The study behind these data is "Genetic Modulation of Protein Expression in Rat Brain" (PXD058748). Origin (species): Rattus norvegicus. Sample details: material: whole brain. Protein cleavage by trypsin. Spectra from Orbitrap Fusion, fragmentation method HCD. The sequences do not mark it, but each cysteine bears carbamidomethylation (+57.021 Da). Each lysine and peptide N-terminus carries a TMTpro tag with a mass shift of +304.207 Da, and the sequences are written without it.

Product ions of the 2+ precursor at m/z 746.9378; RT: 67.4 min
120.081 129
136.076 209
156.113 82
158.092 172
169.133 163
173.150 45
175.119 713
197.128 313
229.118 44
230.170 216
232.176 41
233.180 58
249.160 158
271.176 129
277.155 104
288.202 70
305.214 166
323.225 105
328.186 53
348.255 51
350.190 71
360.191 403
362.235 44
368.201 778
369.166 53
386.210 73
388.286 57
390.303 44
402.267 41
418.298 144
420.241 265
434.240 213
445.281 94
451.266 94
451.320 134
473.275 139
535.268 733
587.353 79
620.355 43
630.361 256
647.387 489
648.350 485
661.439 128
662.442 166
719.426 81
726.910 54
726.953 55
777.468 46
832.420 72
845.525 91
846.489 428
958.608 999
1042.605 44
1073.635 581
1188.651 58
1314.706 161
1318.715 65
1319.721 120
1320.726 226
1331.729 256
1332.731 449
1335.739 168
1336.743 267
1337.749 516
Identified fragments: imm(Y) (136.076), y1-17 (158.092), int. VP-28 (169.133), y1 (175.119), int. VP (197.128), int. DI (229.118), int. YL-28 (249.160), y2-17 (271.176), int. YL (277.155), y2 (288.202), tag ion (305.214), int. DIV (328.186), int. PVY (360.191), b1 (420.241), y3-17 (434.240), y3 (451.266), int. PVYL (473.275), b2 (535.268), a3 (620.355), y5-17 (630.361), y5 (647.387), b3 (648.350), y7 (845.525), b5 (846.489), y8 (958.608), b7 (1042.605), y9 (1073.635)
Proposed peptides:
* DDIVVPVYLR 99%
Mods: only the fixed ones
Theoretical neutral mass: 1491.8622 Da
Error: -0.8 ppm
Intensity explained: 59%
Bonds covered: 7 of 9
Source protein: Ubiquitin carboxyl-terminal hydrolase 11 (Usp11, Q5D006)
Location: 534-543
Taxon: Rattus norvegicus
Observed mass: 1491.861 Da
Order taken from the database: P6-V7